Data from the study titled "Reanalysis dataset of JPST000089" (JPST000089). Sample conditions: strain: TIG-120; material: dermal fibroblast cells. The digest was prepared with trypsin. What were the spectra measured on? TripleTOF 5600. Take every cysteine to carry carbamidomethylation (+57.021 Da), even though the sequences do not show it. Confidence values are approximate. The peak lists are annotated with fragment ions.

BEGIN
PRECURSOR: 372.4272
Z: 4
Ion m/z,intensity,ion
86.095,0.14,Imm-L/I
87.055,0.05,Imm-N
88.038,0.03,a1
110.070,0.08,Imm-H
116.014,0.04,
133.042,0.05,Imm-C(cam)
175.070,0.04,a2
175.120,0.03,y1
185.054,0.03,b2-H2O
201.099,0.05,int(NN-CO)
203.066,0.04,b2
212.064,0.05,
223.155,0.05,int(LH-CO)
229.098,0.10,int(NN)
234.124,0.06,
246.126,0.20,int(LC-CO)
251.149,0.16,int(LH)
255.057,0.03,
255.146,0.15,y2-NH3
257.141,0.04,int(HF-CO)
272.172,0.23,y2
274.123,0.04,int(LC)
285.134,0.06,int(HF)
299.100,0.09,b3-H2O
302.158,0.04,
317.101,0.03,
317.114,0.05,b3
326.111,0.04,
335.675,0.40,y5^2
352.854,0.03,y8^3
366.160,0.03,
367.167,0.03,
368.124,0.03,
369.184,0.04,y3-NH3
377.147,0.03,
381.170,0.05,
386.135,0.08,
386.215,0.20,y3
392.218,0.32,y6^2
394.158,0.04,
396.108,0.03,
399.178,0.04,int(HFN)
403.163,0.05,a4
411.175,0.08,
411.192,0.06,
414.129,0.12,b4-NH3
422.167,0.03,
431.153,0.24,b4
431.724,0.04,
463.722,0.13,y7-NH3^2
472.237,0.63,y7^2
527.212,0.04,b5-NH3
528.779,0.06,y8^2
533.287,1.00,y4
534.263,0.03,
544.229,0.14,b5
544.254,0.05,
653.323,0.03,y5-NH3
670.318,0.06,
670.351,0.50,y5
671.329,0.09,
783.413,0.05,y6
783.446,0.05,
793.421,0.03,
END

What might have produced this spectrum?
DSNNLCLHFNPR
Reliability: almost certain
Not ruled out: nothing close

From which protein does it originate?
Galectin-1 (LGALS1, P09382), residues 38 to 49.

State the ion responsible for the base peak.
m/z 533.287 = y4; the last 4 residues (FNPR), charge 1+.

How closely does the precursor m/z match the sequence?
Error +0.9 ppm vs. calculated m/z 372.4269.